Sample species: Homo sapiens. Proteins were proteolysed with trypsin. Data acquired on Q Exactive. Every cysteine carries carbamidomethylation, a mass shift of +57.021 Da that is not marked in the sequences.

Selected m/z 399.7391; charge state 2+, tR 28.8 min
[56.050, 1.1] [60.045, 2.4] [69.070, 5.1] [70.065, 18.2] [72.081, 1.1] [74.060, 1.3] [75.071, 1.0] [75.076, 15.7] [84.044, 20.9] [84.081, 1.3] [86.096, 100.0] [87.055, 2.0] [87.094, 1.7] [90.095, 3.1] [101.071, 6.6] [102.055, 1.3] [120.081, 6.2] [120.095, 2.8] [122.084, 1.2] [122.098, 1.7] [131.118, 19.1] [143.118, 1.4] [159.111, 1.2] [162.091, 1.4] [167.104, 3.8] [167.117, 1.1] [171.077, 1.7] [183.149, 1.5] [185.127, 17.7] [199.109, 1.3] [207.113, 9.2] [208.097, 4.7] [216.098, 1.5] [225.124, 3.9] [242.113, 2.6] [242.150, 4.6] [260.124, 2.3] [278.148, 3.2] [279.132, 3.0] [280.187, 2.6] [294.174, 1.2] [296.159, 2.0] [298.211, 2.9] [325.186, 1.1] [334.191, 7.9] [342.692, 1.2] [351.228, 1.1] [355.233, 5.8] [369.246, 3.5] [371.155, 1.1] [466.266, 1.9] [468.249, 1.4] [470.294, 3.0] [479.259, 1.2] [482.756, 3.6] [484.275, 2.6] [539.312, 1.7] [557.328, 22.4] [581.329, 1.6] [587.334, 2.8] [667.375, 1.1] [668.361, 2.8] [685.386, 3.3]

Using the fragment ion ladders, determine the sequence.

Neutral precursor mass: 797.464 Da, from m/z 399.7391 at charge 2+.

Reading the y ions from the C-terminus, with water plus a proton (19.018) as the start:
y1 185.127: +166.109 = R(+10.01)
y2 298.211: +113.084 = L/I
y3 369.246: +71.035 = A
y4 470.294: +101.048 = T
y5 557.328: +87.034 = S
y6 685.386: +128.058 = Q
From the final y ion to the full peptide (MH+): 113.08 = L/I

The spectrum is assigned to IQSTALR(+10), calculated mass 797.463 Da. These steps cannot tell L from I.

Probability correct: 99%
Ions assigned:
Imm-L/I: 86.096
y5+: 557.328
Imm-Q-NH3: 84.044
y1+: 185.127
y6-H2O++: 334.191
Imm-Q: 101.071
b2+: 242.150
b2-NH3+: 225.124
y3+: 369.246
y6+: 685.386
y4+: 470.294
y2+: 298.211
y6-NH3+: 668.361
internal-STA-H2O: 242.113
Imm-S: 60.045
internal-STA: 260.124
y5-H2O+: 539.312
internal-QS: 216.098
Imm-T: 74.060
y1-H2O+: 167.117
y6-H2O+: 667.375